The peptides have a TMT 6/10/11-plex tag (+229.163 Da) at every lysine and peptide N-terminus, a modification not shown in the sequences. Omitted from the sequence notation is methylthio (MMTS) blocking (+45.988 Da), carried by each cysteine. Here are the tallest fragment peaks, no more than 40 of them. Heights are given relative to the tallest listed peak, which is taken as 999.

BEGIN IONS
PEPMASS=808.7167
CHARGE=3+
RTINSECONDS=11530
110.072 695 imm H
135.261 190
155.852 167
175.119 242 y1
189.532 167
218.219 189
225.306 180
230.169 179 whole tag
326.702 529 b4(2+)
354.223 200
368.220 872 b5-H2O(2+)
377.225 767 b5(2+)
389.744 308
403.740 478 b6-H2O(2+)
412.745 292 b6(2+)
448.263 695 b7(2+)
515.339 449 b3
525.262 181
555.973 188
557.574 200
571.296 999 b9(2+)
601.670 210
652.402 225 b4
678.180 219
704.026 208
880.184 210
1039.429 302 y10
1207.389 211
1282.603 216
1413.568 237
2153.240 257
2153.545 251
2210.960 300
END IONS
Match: TAIHTAAMDMLGGSGIESQCR, 90%
Mods: only the fixed ones | Precursor mass error: +0.6 ppm | Matched intensity: 61% | Protein's organism: Oryctolagus cuniculus | Precursor neutral mass: 2423.128 Da

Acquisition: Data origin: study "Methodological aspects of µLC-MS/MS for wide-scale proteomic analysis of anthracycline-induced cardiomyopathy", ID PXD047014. The sample originates from Oryctolagus cuniculus. The sample: strain: New Zealand White; material: left ventricular myocardium; tmt channels: daunorubicin-treated and saline control, 3 animals each. Protease for the digest: trypsin. Acquisition details: instrument Q Exactive, fragmentation HCD.